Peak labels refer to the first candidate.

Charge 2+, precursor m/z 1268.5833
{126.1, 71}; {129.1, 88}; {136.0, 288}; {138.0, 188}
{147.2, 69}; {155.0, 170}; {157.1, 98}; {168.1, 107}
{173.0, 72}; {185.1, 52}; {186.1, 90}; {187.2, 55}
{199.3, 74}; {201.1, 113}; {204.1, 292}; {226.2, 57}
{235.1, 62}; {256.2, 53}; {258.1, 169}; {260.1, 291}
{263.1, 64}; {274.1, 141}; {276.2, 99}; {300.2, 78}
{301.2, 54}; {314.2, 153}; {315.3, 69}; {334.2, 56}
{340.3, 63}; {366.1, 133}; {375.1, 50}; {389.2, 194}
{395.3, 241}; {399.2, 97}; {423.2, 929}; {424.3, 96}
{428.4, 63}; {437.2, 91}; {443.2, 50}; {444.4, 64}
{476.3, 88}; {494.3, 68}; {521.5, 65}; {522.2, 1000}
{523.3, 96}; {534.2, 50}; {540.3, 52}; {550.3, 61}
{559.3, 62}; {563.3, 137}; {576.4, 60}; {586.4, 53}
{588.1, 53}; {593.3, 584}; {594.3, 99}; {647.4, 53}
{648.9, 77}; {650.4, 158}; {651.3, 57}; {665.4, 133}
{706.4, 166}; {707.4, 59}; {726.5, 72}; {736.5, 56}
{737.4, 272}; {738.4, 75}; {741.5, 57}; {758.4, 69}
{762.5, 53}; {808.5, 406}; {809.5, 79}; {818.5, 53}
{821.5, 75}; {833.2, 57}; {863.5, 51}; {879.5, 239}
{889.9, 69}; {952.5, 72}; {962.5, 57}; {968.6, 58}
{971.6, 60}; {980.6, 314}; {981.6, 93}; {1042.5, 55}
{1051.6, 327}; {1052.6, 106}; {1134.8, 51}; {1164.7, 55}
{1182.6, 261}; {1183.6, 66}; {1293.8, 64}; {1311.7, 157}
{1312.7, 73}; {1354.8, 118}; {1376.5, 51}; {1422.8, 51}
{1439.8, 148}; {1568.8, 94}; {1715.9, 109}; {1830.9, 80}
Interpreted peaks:
  147.2 y1 +K
  276.2 y2 +E
  389.2 y3 +L
  476.3 y4 +S
  563.3 y5 +S
  650.4 y6 +S
  737.4 y7 +S
  808.5 y8 +A
  879.5 y9 +A
  980.6 y10 +T
  1051.6 y11 +A
  1182.6 y12 +M
  1311.7 y13 +E
  1439.8 y14 +Q
  1568.8 y15 +E
  1715.9 y16 +F
  1830.9 y17 +D
  157.1 b1 +[Carbamyl]-L
  260.1 b2 +C
  423.2 b3 +Y
  522.2 b4 +V
  593.3 b5 +A
  706.4 b6 +L
  821.5 b7 +D
  968.6 b8 +F
  1354.8 b11 +EQE
  258.1 y2-18
  962.5 y10-18
  1164.7 y12-18
  1293.8 y13-18
  647.4 y13-18^2
  1422.8 y14-17
  395.3 a3
  494.3 a4
  129.1 a1 or y1-18
  136.0 immonium Y
  424.3 b3 13C
  523.3 b4 13C
  594.3 b5 13C
  651.3 y6 13C
  707.4 b6 13C
  738.4 y7 13C
  809.5 y8 13C
  981.6 y10 13C
  1052.6 y11 13C
  1183.6 y12 13C
  1312.7 y13 13C
Possible peptides: {"[Carbamyl]-LCYVALDFEQEMATAASSSSLEK": "90%"}
Elemental formula: C108H170N26O40S2; Intensity explained: 67%; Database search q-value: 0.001; Observed mass: 2535.152 Da; Order not shown by the fragments: none

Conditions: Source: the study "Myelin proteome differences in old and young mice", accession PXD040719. Biological source: Mus musculus. Myelin isolated by sucrose gradient ultracentrifugation; SDS/DTT lysis, iodoacetamide alkylation, acetone precipitation, LysC/trypsin digestion, HLB desalting; nanoAcquity C18 nanoLC with Orbitrap Fusion Lumos, label-free DDA, MaxQuant iBAQ. Conditions of this sample: strain: C57BL/6J; material: sciatic nerve myelin fraction (pooled nerves); extract: myelin isolated by sucrose gradient ultracentrifugation. The digestion used trypsin. The peptide ions were fragmented by HCD; the mass spectrometer was Orbitrap Fusion Lumos. Expect fragment mass errors of up to 0.5 m/z.